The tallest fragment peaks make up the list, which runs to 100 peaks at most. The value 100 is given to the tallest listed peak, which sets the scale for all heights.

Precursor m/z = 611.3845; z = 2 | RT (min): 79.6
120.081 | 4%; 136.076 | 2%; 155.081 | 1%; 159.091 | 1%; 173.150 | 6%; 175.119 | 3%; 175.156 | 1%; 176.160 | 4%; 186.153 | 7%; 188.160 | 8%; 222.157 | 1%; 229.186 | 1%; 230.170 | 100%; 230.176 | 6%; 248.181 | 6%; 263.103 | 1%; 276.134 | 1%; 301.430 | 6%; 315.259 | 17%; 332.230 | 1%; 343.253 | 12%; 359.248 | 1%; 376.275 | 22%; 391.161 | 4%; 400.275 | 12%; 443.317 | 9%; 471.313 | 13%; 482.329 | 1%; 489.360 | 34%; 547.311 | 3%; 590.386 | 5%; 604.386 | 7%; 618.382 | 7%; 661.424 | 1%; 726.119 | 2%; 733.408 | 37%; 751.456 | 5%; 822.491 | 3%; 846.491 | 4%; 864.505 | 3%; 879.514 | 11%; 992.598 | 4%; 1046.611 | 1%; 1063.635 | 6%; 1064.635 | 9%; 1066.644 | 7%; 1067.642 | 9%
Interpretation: (tmt)-LGAFDLK(tmt), uncertain; else (tmt)-IGAFDLK(tmt), uncertain
Mass alone cannot separate the I and L versions.
Annotated peaks, taking the likeliest candidate: 376.275 -> y1 +K(tmt), 489.360 -> y2 +L, 604.386 -> y3 +D, 751.456 -> y4 +F, 822.491 -> y5 +A, 879.514 -> y6 +G, 343.253 -> b1 +(tmt)-L, 400.275 -> b2 +G, 471.313 -> b3 +A, 618.382 -> b4 +F, 733.408 -> b5 +D, 846.491 -> b6 +L, 359.248 -> y1-NH3, 315.259 -> a1, 443.317 -> a3, 590.386 -> a4, 263.103 -> int. FD, 276.134 -> int. GAF, 391.161 -> int. GAFD, 120.081 -> imm F, 230.170 -> tag ion

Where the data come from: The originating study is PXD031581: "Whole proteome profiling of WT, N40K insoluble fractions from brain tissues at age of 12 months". organism=Mus musculus. Conditions of this sample: run type: fraction series; material: hippocampus; time: 12 months of age; extract: RIPA-insoluble fraction (8 M urea, 2% SDS); tmt mix: wild type and N40K transgenic; fraction: 28. Protease for the digest: trypsin. Data were collected with HCD fragmentation on Q Exactive HF.